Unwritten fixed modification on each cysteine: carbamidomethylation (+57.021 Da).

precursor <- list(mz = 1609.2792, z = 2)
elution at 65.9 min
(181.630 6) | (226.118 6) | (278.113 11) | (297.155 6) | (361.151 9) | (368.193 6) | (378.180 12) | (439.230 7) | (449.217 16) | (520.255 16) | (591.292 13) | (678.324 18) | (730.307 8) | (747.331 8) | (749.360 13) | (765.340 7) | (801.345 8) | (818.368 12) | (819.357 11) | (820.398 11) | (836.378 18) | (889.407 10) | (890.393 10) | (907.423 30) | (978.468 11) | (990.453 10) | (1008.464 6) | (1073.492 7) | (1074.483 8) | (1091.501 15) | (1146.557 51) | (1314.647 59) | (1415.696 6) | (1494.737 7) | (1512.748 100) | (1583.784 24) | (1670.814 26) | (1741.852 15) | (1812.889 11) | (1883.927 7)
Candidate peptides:
* NYTLDSAAATTPQAAASAPTPAPAASAASAAACAK 99%
PTMs: only the fixed ones; Molecular formula: C135H217N39O50S; Calculated monoisotopic mass: 3216.5357 Da; Error: +2.5 ppm; Backbone bonds with an ion: 22 of 34; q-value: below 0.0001; Protein's organism: Cricetulus griseus; Precursor neutral mass: 3216.544 Da
Annotated peaks:
mz,ion
226.118,internal PQ
278.113,b2
297.155,internal PQA
361.151,b3-H2O
368.193,internal PQAA
378.180,y3
439.230,internal PQAAA
449.217,y4
520.255,y5
591.292,y6
678.324,y7
747.331,b7-H2O
749.360,y8
765.340,b7
818.368,b8-H2O
819.357,b8-NH3
820.398,y9
836.378,b8
889.407,b9-H2O
890.393,b9-NH3
907.423,b9
978.468,y11
990.453,b10-H2O
1008.464,b10
1091.501,b11-H2O
1146.557,y13
1314.647,y15
1415.696,y16
1494.737,y17-H2O
1512.748,y17
1583.784,y18
1670.814,y19
1741.852,y20
1812.889,y21
1883.927,y22

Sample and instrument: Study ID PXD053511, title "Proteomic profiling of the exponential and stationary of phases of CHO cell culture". Species: Cricetulus griseus. Experimental condition: strain: CHO-K1GS (non-antibody producing); material: cell pellet; medium: CD FortiCHO with 4 mM L-glutamine; treatment: cycloheximide before harvest; dose: 100 µg/ml for 5 min; time: 96 h (exponential phase). Cleavage enzyme: trypsin. Instrument = Orbitrap Eclipse; fragmentation = HCD.